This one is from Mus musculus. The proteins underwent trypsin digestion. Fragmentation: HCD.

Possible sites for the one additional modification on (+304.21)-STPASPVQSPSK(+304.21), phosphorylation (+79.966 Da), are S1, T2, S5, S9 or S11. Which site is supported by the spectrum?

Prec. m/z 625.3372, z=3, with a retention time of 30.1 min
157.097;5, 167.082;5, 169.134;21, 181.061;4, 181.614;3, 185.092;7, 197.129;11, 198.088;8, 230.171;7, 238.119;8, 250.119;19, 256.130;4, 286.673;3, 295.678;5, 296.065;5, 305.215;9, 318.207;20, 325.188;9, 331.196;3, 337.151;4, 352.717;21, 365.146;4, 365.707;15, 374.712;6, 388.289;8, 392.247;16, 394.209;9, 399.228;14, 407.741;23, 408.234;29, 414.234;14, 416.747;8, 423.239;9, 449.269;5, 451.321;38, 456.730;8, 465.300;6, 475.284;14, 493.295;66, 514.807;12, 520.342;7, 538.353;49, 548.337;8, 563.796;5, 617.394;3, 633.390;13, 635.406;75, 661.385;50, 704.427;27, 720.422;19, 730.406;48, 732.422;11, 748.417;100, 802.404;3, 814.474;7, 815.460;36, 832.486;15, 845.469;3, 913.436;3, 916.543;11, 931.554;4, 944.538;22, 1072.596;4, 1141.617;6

ion(s): y3(2+) at 318.207, y2 at 538.353 and y3 at 635.406 | fits: S9 | does not fit: S11. Compatible with y7(2+) at 563.796, b5 at 748.417 and b7 at 944.538: S9. Not compatible: S5. For b2 at 493.295, b4 at 661.385 and b5 at 748.417, S9 gives a match and placement on T2 gives none. The site is S9, and the peptide is written (+304.21)-STPASPVQS(+79.97)PSK(+304.21).

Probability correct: 99%
Ion assignments: 157.097: int SP-28, 167.082: int SP-18, 169.134: int PV-28, 185.092: int SP, 197.129: int PV, 238.119: int PAS-18, 256.130: int PAS, 296.065: int QS(+79.97), 305.215: cleaved tag, 318.207: y3(2+), 325.188: int PVQ, 352.717: y4-98(2+), 392.247: b1, 416.747: y5-98(2+), 451.321: y1, 456.730: y5-18(2+), 465.300: a2, 475.284: b2-18, 493.295: b2, 514.807: y7-98(2+), 520.342: y2-18, 538.353: y2, 563.796: y7(2+), 617.394: y3-18, 633.390: a4, 635.406: y3, 661.385: b4, 704.427: y4-98, 720.422: a5, 730.406: b5-18, 748.417: b5, 802.404: y4, 832.486: y5-98, 845.469: b6, 913.436: y5-17, 916.543: a7, 931.554: y6-98, 944.538: b7, 1072.596: b8, 1141.617: b9-98